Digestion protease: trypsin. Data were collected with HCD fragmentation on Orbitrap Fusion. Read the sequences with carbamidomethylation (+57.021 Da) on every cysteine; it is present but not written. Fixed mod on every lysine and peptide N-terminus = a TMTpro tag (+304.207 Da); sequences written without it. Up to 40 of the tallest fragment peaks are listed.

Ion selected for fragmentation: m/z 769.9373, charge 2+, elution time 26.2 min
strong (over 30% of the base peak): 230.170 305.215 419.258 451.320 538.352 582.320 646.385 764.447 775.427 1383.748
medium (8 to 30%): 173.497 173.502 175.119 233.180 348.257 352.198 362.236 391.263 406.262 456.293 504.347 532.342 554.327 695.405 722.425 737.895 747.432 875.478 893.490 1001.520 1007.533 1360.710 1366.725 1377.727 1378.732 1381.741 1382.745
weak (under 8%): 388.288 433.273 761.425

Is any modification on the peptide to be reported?
No modification to report.

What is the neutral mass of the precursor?
The expression (m/z − 1.00728) × 2 evaluates to 1537.860 Da.

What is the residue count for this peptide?
The peptide has 8 residues.

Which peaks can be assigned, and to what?
- y1, 451.320
- y2, 538.352
- y4, 764.447
- y5, 893.490
- y6, 1007.533
- b1, 419.258
- b2, 532.342
- b3, 646.385
- b4, 775.427
- b6, 1001.520
- y5-H2O, 875.478
- a1, 391.263
- a2, 504.347
- a4, 747.432
- prec-NH3^2+, 761.425
- cleaved tag, 305.215

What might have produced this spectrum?
NLNEPESK
Estimated confidence: 99%
Also possible: none